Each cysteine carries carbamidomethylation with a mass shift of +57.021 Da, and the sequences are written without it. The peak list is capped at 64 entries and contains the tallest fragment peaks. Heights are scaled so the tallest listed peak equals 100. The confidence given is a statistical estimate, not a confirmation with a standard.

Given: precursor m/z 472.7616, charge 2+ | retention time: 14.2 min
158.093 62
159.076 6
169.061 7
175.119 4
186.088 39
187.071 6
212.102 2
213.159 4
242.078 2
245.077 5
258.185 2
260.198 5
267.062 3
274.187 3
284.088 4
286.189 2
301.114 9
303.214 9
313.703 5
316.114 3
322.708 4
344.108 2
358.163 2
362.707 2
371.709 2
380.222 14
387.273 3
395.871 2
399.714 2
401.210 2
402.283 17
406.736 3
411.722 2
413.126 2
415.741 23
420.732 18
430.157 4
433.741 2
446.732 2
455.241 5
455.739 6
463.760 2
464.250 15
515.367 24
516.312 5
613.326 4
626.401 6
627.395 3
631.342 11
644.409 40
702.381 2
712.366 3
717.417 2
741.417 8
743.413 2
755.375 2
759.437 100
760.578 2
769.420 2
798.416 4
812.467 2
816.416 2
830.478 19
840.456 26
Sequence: NADELVRK
Confidence: 0.99
Alternatives: none
Modifications: none
Molecular formula: C39H69N13O14
Calculated mass: 943.5087 Da
Explained intensity: 76%
Cleavages seen: 7 of 7
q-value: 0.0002
Protein's organism: Aquifex aeolicus
Peak annotations: 759.437 -> y6 | 158.093 -> a2 | 644.409 -> y5 | 186.088 -> b2 | 515.367 -> y4 | 415.741 -> y7++ | 830.478 -> y7 | 402.283 -> y3 | 464.250 -> precursor-NH3++ | 380.222 -> y6++ | 303.214 -> y2 | 301.114 -> b3 | 169.061 -> b2-NH3 | 626.401 -> y5-H2O | 187.071 -> AD internal | 159.076 -> AD-CO internal | 313.703 -> y5-H2O++ | 245.077 -> DE internal | 322.708 -> y5++ | 284.088 -> b3-NH3 | 430.157 -> b4 | 798.416 -> b7 | 213.159 -> LV internal | 406.736 -> y7-H2O++ | 316.114 -> ADE internal | 463.760 -> precursor-H2O++ | 413.126 -> b4-NH3 | 286.189 -> y2-NH3 | 358.163 -> DEL internal | 812.467 -> y7-H2O | 371.709 -> y6-NH3++ | 258.185 -> y4++

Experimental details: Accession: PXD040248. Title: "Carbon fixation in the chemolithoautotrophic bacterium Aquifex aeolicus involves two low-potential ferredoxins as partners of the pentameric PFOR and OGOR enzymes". Material from Aquifex aeolicus was analysed. Conditions of this sample: strain: VF5; material: cells; medium: SME mineral medium with H2/CO2 and thiosulfate; time: late exponential phase; extract: soluble fraction. Protease used: trypsin. Setup: Q Exactive, HCD.